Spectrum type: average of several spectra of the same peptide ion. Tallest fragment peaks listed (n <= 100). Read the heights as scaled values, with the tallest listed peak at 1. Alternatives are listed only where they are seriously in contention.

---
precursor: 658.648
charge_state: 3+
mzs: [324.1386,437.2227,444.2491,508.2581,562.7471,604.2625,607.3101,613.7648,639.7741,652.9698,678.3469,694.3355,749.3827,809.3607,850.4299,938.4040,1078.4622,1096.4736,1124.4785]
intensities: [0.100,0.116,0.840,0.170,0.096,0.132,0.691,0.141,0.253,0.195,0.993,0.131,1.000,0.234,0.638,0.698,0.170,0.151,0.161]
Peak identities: b2 (324.1386); b3 (437.2227); y4 (444.2491); b4 (508.2581); b8 2+ (562.7471); b9-H2O 2+ (604.2625); y5 (607.3101); b10-H2O 2+ (639.7741); y6 (678.3469); b5 (694.3355); y7 (749.3827); b6 (809.3607); y8 (850.4299); b7 (938.4040); a8 (1096.4736); b8 (1124.4785)
Proposed peptides: {"WHLAWDEWTAAYPATR": "99%"}
Modifications: none
Chemical formula: C94H124N24O24
Matched intensity: 93%
Backbone bonds with an ion: 11 of 15
Order taken from the database: W1-H2, P13-R16

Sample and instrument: Species of origin: Zea mays. For these spectra the fragmentation method was CID.